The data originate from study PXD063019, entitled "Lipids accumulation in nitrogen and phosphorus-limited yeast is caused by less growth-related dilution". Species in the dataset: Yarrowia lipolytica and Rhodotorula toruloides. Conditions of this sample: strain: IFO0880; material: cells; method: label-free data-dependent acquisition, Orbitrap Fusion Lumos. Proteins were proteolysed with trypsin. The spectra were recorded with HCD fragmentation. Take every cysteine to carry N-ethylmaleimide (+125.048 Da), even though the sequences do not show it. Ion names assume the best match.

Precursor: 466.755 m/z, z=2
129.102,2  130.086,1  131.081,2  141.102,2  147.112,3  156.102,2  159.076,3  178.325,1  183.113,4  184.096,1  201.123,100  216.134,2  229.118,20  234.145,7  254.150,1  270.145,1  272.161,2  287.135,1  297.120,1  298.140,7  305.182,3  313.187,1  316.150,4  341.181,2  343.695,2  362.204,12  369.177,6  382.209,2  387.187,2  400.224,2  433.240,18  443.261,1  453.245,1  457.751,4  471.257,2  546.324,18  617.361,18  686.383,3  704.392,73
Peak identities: 147.11 (y1), 234.15 (y2), 305.18 (y3), 362.20 (y4), 433.24 (y5), 546.32 (y6), 617.36 (y7), 704.39 (y8), 229.12 (b2), 316.15 (b3), 387.19 (b4), 129.10 (y1-H2O), 130.09 (y1-NH3), 216.13 (y2-H2O), 686.38 (y8-H2O), 343.70 (y8-H2O++), 298.14 (b3-H2O), 369.18 (b4-H2O), 201.12 (a2), 457.75 (precursor-H2O++), 131.08 (int. SA-CO), 159.08 (int. SA), 254.15 (int. LSA-H2O), 272.16 (int. LSA), 287.14 (int. AGAS), 313.19 (int. ALAG)
Leading candidate: DLSALAGASK
Assignment confidence: secure
Modified residues: none
Calculated mass: 931.4975 Da
Intensity explained: 94%
Cleavages seen: 8 of 9
Residues the ladder does not order: D1-L2